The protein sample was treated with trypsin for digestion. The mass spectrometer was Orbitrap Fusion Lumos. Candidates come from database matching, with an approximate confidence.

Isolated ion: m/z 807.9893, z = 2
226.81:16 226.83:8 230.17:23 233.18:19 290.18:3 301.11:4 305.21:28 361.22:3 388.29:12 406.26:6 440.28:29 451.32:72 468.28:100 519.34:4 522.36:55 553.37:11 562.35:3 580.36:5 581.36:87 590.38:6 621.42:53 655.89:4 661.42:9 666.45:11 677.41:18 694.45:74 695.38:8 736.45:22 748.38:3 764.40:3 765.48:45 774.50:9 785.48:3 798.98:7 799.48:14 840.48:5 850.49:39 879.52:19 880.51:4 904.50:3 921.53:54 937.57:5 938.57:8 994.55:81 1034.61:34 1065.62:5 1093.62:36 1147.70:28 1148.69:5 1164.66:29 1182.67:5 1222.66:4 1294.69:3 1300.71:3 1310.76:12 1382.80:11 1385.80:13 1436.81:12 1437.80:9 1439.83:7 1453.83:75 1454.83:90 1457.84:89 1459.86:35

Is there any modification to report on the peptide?
Modified: yes (a TMTpro tag on the N-terminus and a TMTpro tag on K9).

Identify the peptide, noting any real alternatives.
(+304.21)-YLLANDVAK(+304.21) (99%)

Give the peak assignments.
y1 +K(+304.21): 451.32
y2 +A: 522.36
y3 +V: 621.42
y4 +D: 736.45
y5 +N: 850.49
y6 +A: 921.53
y7 +L: 1034.61
y8 +L: 1147.70
b1 +(+304.21)-Y: 468.28
b2 +L: 581.36
b3 +L: 694.45
b4 +A: 765.48
b5 +N: 879.52
b6 +D: 994.55
b7 +V: 1093.62
b8 +A: 1164.66
y6-NH3: 904.50
a1: 440.28
a2: 553.37
a3: 666.45
a7: 1065.62
precursor-H2O²⁺: 798.98
precursor-NH3²⁺: 799.48
internal-AND: 301.11
intact tag: 305.21

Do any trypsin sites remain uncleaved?
Zero.

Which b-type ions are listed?
b1, b2, b3, b4, b5, b6, b7 and b8.

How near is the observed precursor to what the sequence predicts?
The expected m/z is 807.9892, making the error +0.2 ppm.

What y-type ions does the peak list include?
y1, y2, y3, y4, y5, y6, y7 and y8.